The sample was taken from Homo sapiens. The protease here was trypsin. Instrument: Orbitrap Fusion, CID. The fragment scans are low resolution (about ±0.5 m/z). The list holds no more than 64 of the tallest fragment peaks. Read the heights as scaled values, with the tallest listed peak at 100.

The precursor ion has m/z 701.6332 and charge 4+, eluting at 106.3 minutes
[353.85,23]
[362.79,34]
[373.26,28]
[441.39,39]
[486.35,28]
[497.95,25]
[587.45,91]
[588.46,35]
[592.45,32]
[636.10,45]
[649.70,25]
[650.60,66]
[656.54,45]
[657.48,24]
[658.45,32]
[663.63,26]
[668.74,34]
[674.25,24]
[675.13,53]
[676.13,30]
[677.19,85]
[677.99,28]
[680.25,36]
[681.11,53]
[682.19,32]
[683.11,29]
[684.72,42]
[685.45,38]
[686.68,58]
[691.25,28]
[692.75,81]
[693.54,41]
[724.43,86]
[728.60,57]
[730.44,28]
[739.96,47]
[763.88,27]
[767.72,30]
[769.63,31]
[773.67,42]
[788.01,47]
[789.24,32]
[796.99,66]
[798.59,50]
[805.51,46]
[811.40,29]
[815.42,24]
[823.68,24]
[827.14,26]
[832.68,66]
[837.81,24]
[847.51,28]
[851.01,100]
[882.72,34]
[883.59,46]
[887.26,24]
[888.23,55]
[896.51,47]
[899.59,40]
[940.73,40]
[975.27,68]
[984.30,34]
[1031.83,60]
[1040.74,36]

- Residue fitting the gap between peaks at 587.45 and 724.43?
  Gap 136.98: histidine (H), residue mass 137.06.

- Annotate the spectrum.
  373.26 (y3 +PTR) | 486.35 (y4 +L) | 587.45 (y5 +T) | 724.43 (y6 +H) | 728.60 (y13^2) | 796.99 (y14^2 +H) | 832.68 (y15^2 +A) | 896.51 (y16^2 +Q) | 899.59 (b7) | 675.13 (b11^2) | 827.14 (b14^2 +SC[+57.0215]G) | 883.59 (b15^2 +I) | 940.73 (b16^2 +N) | 984.30 (b17^2 +S) | 1040.74 (b18^2 +L) | 811.40 (b21^3 +HTL) | 823.68 (y15-H2O^2) | 798.59 (b6 or b13^2) | 837.81 (y7 or b22-H2O^3) | 588.46 (y5 iso1)

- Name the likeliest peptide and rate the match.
  [+229.1629]-LGTPSLTLQAHSC[+57.0215]GINSLHTLPTR, probability 0.99

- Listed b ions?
  b7, b11, b14, b15, b16, b17, b18 and b21.